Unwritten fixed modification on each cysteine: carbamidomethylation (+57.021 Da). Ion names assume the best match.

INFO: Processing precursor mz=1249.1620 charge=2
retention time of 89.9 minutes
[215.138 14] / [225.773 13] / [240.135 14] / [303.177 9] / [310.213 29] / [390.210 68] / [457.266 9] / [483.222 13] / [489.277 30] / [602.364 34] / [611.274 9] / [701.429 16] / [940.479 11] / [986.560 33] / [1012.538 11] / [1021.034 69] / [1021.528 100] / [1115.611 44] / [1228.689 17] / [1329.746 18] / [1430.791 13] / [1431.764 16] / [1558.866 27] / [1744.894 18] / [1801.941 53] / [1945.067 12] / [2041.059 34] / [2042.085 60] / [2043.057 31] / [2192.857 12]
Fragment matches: y3 +AGR at 303.177, y4 +S at 390.210, y5 +V at 489.277, y6 +L at 602.364, y7 +V at 701.429, y10 +ADV at 986.560, y11 +E at 1115.611, y12 +L at 1228.689, y13 +T at 1329.746, y14 +T at 1430.791, y15 +Q at 1558.866, y17 +GE at 1744.894, y18 +G at 1801.941, y21 +PAA at 2041.059, y21^2+ at 1021.034, b2 +LT at 215.138, b4 +LE at 457.266, y21-NH3^2+ at 1012.538, b3-H2O at 310.213, internal PAA at 240.135, internal PAAGGE at 483.222, y21^2+ 13C at 1021.528
Possible sequences: {"LTLEPAAGGEQTTLEADVVLVSAGR": "almost certain, 99%"}
Mods: none
Calculated mass: 2496.3071 Da
Bond coverage: 15 of 24
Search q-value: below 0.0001
Source protein: Dihydrolipoyl dehydrogenase (LOC544237, Q8GT30)
Protein positions: 283-307
Taxon: Solanum lycopersicum
Measured neutral mass: 2496.309 Da
Residues the ladder does not order: L1-T2, L3-E4, P5-A7, G9-E10, A16-V18, A23-R25

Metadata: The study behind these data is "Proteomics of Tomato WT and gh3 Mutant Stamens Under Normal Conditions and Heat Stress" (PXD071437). The analysed material came from Solanum lycopersicum. The sample: strain: Micro-Tom; material: stamens from 10 mm floral buds. Digest: trypsin. MS instrument: Q Exactive.